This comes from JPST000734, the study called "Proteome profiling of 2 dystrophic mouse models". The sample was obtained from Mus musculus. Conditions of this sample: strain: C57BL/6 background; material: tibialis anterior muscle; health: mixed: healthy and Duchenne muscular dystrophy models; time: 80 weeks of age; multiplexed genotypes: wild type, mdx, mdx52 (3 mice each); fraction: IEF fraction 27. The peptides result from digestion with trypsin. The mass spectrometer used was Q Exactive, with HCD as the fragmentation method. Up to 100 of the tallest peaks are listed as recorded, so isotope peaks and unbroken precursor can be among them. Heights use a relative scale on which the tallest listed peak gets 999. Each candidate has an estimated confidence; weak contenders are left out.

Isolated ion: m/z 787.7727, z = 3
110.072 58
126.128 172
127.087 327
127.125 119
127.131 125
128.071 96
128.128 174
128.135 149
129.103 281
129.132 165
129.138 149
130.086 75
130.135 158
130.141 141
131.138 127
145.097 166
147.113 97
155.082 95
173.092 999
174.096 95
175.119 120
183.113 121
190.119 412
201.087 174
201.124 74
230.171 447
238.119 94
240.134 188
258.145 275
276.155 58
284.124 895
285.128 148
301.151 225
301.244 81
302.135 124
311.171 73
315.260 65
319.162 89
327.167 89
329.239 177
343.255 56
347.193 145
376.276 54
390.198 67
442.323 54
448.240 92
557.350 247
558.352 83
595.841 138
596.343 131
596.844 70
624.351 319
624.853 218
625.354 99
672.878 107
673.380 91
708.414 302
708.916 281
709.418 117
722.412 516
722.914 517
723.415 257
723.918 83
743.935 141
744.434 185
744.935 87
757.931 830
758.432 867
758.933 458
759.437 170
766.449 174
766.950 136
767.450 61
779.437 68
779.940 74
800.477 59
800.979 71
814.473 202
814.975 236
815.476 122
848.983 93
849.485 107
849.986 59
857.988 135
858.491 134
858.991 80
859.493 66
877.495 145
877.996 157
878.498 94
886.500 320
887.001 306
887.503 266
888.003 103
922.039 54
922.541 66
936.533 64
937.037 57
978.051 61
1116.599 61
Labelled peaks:
* 329.239 = b1 +(+229.16)-V
* 442.323 = b2 +L
* 557.350 = b3 +D
* 595.841 = b9^2+
* 624.351 = b10^2+ +G
* 672.878 = b11^2+ +P
* 201.087 = y2-H2O
* 302.135 = y3-H2O
* 301.244 = a1
* 230.171 = intact tag
* 126.128 = tag reporter
* 127.125 = tag reporter
* 127.131 = tag reporter
* 128.128 = tag reporter
* 128.135 = tag reporter
* 129.132 = tag reporter
* 129.138 = tag reporter
* 130.135 = tag reporter
* 130.141 = tag reporter
* 131.138 = tag reporter
* 558.352 = b3 13C
* 596.343 = b9^2+ 13C
* 596.844 = b9^2+ 13C2
* 624.853 = b10^2+ 13C
* 625.354 = b10^2+ 13C2
* 673.380 = b11^2+ 13C
Proposed sequence: (+229.16)-VLDRPGPPEGPLK(+100.02)VTGVTAE
Certainty: weak